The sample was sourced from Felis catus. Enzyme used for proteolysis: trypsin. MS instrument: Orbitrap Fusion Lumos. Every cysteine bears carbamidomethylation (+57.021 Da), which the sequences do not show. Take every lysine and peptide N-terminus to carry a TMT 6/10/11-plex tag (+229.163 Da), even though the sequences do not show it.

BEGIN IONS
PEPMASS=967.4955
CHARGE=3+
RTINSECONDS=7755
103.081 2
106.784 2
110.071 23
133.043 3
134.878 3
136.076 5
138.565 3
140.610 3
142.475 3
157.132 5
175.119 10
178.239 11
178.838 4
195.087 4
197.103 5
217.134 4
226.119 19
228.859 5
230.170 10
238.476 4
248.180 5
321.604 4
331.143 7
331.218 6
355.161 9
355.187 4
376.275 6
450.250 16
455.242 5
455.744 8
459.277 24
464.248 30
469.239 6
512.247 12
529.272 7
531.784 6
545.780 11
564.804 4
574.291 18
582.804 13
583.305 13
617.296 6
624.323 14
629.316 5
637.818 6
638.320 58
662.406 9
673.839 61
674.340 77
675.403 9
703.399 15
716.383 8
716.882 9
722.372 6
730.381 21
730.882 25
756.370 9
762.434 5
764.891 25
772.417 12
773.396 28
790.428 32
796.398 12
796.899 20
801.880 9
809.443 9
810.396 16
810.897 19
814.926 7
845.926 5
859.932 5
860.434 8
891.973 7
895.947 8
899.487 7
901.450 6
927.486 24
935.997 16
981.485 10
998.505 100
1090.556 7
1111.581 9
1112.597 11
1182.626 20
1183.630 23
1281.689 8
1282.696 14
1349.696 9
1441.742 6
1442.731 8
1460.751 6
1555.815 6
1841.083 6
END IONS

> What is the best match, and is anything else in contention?
1) TQPFSHYGQALCVALPQPFPAGER, 0.99

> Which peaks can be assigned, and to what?
175.119 is y1 +R, 529.272 is y5, 773.396 is y7 +PF, 901.450 is y8 +Q, 998.505 is y9 +P, 1111.581 is y10 +L, 1182.626 is y11 +A, 1281.689 is y12 +V, 331.218 is b1 +T, 459.277 is b2 +Q, 703.399 is b4 +PF, 790.428 is b5 +S, 927.486 is b6 +H, 464.248 is b6++, 1090.556 is b7 +Y, 545.780 is b7++, 574.291 is b8++ +G, 638.320 is b9++ +Q, 673.839 is b10++ +A, 730.381 is b11++ +L, 810.396 is b12++ +C, 859.932 is b13++ +V, 512.247 is y5-NH3, 756.370 is y7-NH3, 981.485 is y9-NH3, 583.305 is y11-NH3++, 772.417 is b5-H2O, 455.242 is b6-H2O++, 629.316 is b9-H2O++, 1442.731 is b11-NH3, 801.880 is b12-NH3++, 675.403 is a4, 762.434 is a5, 226.119 is int QP, 331.143 is int CVA, 355.161 is int PAGE, 110.071 is immonium H, 133.043 is immonium C(cam), 136.076 is immonium Y, 230.170 is cleaved tag, 674.340 is b10++ 13C, 730.882 is b11++ 13C, 810.897 is b12++ 13C, 860.434 is b13++ 13C, 1183.630 is y11 13C

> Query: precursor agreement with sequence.
From the calculated m/z, 967.4954, an error of +0.2 ppm follows.

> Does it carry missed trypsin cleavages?
Zero missed sites.

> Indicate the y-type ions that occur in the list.
y1, y5, y7, y8, y9, y10, y11 and y12.